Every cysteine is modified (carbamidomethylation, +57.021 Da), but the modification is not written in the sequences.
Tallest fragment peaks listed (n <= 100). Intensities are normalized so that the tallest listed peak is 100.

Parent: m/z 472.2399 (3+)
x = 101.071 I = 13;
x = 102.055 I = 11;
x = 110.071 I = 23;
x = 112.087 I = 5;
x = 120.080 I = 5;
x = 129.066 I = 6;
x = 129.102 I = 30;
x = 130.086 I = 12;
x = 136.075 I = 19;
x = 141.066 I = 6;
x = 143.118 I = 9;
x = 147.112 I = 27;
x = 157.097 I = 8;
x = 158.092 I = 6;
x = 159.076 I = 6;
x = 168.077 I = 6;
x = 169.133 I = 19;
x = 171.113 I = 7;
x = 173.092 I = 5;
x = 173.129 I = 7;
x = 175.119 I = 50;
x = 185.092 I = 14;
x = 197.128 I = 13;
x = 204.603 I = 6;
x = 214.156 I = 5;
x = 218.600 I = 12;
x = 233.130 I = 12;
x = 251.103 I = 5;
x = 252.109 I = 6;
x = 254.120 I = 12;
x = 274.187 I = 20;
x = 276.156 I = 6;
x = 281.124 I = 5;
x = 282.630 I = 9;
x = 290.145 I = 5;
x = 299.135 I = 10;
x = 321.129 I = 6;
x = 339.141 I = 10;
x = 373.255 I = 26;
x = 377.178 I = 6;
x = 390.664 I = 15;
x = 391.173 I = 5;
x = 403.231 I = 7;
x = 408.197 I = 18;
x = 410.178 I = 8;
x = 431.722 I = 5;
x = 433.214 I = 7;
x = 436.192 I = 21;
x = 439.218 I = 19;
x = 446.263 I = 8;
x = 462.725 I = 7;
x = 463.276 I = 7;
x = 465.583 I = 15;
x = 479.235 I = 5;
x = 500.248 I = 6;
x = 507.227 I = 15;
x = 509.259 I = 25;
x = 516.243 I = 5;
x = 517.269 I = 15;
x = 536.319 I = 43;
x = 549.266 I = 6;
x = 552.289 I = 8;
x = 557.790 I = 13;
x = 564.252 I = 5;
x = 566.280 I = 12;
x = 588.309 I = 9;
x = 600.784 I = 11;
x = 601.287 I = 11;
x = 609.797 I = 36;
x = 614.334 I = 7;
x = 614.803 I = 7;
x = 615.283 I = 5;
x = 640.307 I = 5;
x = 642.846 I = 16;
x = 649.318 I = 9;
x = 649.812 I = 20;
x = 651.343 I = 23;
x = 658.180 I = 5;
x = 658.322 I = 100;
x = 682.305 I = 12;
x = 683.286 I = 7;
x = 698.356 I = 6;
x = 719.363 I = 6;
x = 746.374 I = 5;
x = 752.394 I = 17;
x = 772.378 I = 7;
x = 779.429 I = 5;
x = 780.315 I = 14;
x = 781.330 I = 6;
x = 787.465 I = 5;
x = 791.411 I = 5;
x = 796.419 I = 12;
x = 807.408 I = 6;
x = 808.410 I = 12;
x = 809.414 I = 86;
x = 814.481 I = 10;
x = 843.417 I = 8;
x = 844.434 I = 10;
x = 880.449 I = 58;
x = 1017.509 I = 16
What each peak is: y1 +R 175.119, y2 +V 274.187, y3 +V 373.255, y4 +Y 536.319, y5 +D 651.343, y6 +T 752.394, y7 +G 809.414, y8 +A 880.449, y9 +H 1017.509, y9(2+) 509.259, y10(2+) +N 566.280, y11(2+) +S 609.797, y12(2+) +P 658.322, y12(3+) 439.218, b2 +VP 197.128, y1-NH3 158.092, y7-H2O 791.411, y8-H2O(2+) 431.722, y9-H2O(2+) 500.248, y11-H2O(2+) 600.784, y11-NH3(2+) 601.287, y12-H2O(2+) 649.318, y12-NH3(2+) 649.812, a2 169.133, AG-CO internal 101.071, AG internal 129.066, GT-H2O internal 141.066, PS-CO internal 157.097, GT internal 159.076, PS internal 185.092, NH internal 252.109, PSN-H2O internal 281.124, PSN internal 299.135, SNH-H2O internal 321.129, SNH internal 339.141, SNHA internal 410.178, PSNH internal 436.192, PSNHA internal 507.227, PSNHAG internal 564.252, immonium H 110.071, immonium R-NH3 112.087, immonium Y 136.075
ID: VPSNHAGTDYVVR
Certainty: firm
Also possible: none
Mass error: -1.6 ppm; Explained intensity: 61%; Bond coverage: 12 of 12; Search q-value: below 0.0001; Observed mass: 1413.698 Da; Order not shown by the fragments: none

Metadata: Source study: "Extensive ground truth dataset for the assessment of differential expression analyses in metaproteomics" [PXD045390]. Cleaved with trypsin. The fragmentation method was HCD, and the measurements were made on Orbitrap Exploris 480.